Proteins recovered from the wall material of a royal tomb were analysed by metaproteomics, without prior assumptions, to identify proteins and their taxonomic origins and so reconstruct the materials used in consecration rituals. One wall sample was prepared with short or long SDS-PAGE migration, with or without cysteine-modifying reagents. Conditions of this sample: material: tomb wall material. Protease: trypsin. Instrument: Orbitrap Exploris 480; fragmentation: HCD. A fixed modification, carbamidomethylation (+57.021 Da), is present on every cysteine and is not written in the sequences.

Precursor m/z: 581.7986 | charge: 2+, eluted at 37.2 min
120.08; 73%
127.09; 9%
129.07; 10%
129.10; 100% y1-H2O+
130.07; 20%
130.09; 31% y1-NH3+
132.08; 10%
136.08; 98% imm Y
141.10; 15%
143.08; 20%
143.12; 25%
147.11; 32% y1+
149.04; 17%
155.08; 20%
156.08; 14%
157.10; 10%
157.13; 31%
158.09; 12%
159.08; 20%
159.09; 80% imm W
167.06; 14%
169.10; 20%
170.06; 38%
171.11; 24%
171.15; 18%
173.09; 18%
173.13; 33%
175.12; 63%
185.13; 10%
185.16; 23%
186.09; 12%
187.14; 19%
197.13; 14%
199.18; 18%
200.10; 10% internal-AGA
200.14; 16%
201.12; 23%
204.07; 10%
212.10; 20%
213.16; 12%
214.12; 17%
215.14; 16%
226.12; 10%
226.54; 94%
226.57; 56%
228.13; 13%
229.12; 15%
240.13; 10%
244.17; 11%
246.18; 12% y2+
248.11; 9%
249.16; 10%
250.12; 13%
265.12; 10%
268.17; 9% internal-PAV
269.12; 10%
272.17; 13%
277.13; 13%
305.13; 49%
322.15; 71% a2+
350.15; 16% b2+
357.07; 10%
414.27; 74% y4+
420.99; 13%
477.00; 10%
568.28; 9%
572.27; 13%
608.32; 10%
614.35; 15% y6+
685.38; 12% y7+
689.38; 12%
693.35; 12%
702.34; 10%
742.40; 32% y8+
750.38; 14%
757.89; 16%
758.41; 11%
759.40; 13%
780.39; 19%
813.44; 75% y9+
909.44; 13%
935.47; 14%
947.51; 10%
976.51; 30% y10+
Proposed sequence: WYAGAAEPAVK
Confidence: high, 99%
Alternatives: none
Monoisotopic mass: 1161.5819 Da | Bond coverage: 8 of 10 | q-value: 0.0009 | Measured neutral mass: 1161.583 Da